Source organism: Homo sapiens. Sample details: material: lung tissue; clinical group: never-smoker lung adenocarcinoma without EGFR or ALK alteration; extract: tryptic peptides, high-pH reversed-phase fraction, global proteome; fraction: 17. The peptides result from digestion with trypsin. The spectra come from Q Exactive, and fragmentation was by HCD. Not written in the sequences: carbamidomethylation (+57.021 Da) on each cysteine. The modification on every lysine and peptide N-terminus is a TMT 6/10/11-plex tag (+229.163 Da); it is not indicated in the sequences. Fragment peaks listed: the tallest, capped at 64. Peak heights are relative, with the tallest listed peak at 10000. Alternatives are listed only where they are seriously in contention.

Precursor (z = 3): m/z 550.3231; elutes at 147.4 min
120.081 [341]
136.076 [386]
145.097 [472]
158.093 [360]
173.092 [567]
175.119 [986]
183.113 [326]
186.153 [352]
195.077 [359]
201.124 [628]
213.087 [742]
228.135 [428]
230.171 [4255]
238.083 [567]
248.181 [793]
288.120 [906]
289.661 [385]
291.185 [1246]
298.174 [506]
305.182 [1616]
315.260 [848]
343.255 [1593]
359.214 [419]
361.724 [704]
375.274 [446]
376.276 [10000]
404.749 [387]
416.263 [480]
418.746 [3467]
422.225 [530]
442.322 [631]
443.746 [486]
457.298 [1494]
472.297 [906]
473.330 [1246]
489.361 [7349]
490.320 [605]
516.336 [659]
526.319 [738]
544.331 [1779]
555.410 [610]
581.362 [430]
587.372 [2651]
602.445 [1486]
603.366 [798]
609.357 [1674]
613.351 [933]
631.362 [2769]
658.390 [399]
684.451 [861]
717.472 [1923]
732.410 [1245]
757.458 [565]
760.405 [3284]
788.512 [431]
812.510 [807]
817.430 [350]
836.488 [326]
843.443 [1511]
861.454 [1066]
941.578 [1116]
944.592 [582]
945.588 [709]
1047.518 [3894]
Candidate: LNSSETADLLK
Confidence: 99%
Modifications: only the fixed ones
Chemical formula: C66[13C]8H127N15[15N]2O24
Monoisotopic mass: 1647.9449 Da
Mass error: +1.6 ppm
Bond coverage: 10 of 10
Observed mass: 1647.947 Da
Residues whose order the peaks leave open: none
Annotated peaks:
376.28  y1
489.36  y2
602.45  y3
717.47  y4
788.51  y5
343.26  b1
457.30  b2
544.33  b3
631.36  b4
760.41  b5
861.45  b6
1047.52  b8
526.32  b3-H2O
613.35  b4-H2O
843.44  b6-H2O
315.26  a1
516.34  a3
603.37  a4
732.41  a5
145.10  int. TA-CO
173.09  int. TA
288.12  int. TAD
230.17  cleaved tag